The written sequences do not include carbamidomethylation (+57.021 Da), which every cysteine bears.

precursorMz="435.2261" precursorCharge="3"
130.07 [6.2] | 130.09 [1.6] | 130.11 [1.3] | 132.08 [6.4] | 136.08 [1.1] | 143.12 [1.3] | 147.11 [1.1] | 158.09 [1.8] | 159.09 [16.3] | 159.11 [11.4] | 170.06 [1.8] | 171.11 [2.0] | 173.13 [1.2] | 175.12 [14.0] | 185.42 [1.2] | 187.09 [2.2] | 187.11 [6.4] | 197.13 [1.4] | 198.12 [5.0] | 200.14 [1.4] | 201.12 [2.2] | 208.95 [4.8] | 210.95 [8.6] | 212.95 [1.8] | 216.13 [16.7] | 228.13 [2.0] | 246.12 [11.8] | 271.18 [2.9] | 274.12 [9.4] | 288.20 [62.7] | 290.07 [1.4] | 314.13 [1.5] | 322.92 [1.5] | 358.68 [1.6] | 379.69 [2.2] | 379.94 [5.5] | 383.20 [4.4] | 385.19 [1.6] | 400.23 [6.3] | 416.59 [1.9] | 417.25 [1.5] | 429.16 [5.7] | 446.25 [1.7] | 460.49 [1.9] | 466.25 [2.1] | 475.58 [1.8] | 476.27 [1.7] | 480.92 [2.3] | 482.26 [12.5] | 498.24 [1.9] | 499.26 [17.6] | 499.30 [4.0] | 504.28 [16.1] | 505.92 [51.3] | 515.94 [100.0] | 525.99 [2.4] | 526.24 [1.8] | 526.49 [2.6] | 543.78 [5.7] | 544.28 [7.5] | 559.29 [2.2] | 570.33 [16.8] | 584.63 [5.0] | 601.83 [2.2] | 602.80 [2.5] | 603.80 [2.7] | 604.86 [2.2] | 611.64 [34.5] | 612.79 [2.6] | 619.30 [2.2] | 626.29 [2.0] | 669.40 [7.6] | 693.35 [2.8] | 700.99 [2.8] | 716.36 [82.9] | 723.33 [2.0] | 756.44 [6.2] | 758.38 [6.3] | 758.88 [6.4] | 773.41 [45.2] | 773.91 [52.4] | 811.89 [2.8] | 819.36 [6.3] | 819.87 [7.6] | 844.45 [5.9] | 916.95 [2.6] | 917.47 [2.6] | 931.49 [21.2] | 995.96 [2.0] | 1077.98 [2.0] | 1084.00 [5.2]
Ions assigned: y6 at 716.36 | y2 at 288.20 | y8 at 931.49 | imm W at 159.09 | y4 at 504.28 | y1 at 175.12 | a2 at 159.11 | b2 at 187.11 | y7 at 844.45 | internal-PDTD at 429.16 | y2-17 at 271.18 | y10^2+ at 602.80 | y5 at 619.30 | y9^2+ at 559.29 | y8^2+ at 466.25 | y1-17 at 158.09 | y6^2+ at 358.68 | internal-PDT at 314.13
Candidate peptides:
1. VSWSKPDTDLR: 99%
Molecular formula: C57H90N16O19
Monoisotopic mass: 1302.6568 Da
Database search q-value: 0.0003
Protein's organism: Mus musculus
Neutral mass: 1302.656 Da
Order taken from the database: T8-D9

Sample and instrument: The sample analysed here came from Mus musculus. Experimental condition: material: soleus muscle fiber sarcoplasm, laser-microdissected; extract: tryptic digest. Proteolysis: trypsin. The mass spectrometer used for acquisition was Q Exactive.